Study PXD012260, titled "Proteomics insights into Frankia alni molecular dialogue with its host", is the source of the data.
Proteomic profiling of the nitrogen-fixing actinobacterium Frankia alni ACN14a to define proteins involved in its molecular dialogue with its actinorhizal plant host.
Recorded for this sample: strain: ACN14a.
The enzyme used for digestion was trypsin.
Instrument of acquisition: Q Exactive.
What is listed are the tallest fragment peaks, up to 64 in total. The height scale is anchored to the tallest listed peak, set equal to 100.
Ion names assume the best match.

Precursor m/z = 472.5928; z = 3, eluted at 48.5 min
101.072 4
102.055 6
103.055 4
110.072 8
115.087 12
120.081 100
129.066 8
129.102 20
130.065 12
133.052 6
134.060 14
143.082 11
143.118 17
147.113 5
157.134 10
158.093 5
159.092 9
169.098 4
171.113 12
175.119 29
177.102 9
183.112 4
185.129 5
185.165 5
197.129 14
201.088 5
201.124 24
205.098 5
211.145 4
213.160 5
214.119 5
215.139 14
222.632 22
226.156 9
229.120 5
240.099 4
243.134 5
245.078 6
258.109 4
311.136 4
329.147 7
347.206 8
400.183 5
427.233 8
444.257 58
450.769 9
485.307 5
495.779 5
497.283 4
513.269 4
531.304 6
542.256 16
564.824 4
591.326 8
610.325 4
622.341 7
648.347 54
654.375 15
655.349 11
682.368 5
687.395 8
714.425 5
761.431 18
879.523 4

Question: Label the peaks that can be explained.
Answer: y1 +R (175.119) | y3 +TA (347.206) | y4 +P (444.257) | y4++ (222.632) | y5 +F (591.326) | y6 +G (648.347) | y7 +I (761.431) | b2 +AA (143.082) | b3 +A (214.119) | b6 +EQA (542.256) | y1-NH3 (158.093) | y4-NH3 (427.233) | a2 (115.087) | internal-IG-CO (143.118) | internal-AL-CO (157.134) | internal-IG (171.113) | internal-GF-CO (177.102) | internal-AL (185.129) | internal-AE (201.088) | internal-GF (205.098) | internal-EQ-H2O (240.099) | internal-EQ (258.109) | internal-AEQ-H2O (311.136) | internal-AEQ (329.147) | internal-AAEQ (400.183) | immonium Q (101.072) | immonium E (102.055) | immonium F (120.081)

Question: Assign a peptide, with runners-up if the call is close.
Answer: AAAEQALIGFPTAR
Posterior probability: 99%

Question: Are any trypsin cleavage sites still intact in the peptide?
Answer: None present.

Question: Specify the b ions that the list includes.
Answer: b2, b3 and b6.

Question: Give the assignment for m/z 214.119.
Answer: m/z 214.119, ion b3, the first 3 residues (AAA), charge 1+.